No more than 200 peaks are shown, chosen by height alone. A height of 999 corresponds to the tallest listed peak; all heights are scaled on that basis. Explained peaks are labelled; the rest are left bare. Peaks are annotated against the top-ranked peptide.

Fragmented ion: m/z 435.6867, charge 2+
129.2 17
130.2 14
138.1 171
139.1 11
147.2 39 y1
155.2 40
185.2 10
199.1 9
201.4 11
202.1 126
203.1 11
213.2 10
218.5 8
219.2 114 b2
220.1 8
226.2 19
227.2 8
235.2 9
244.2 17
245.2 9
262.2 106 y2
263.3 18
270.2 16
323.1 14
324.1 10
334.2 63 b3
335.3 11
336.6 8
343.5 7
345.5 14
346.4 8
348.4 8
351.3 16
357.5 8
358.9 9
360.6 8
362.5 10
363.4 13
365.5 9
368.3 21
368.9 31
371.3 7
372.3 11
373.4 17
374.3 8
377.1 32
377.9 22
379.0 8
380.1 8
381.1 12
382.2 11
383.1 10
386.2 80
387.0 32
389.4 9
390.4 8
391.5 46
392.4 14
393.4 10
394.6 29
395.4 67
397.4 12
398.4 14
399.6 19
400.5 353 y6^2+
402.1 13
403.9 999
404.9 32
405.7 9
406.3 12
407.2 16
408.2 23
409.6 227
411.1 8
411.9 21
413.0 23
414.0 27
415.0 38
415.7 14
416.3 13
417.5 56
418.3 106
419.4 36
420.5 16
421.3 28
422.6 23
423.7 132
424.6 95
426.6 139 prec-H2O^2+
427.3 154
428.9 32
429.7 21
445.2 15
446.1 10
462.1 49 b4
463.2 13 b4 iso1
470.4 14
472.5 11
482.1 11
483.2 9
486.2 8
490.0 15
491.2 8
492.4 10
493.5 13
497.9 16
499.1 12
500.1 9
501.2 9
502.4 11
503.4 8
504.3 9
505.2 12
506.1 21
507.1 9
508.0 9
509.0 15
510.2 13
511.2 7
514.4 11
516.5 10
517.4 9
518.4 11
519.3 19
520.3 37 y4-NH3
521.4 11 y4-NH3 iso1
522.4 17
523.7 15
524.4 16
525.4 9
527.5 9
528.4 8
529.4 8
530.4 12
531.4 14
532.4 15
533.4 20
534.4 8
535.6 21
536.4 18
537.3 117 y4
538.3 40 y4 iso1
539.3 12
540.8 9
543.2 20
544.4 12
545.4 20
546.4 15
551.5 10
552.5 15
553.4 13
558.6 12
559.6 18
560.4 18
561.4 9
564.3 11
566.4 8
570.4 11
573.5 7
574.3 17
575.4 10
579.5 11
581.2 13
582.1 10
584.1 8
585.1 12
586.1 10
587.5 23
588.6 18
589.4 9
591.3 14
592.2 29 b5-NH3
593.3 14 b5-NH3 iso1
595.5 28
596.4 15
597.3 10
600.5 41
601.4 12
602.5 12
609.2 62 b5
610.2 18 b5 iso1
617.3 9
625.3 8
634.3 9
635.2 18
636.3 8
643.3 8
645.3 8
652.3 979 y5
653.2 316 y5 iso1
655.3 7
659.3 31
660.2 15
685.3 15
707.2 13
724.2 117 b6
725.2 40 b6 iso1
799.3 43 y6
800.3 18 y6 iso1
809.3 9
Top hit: AM[+15.9949]DQFDK
Posterior probability: 0.99
Theoretical neutral mass: 869.3589 Da; Backbone bonds with an ion: 6 of 6; Observed mass: 869.359 Da; Order not shown by the fragments: none

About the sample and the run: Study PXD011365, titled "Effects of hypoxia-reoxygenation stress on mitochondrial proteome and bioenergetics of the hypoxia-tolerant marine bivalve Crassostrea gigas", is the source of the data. Organism(s): Magallana gigas. Sample conditions: material: gill mitochondria; extract: phosphoprotein-enriched mitochondrial proteins. The peptides come from proteins digested with trypsin. MS2 fragmentation method: CID. Fragments were measured at unit resolution, so match them within 0.5 m/z.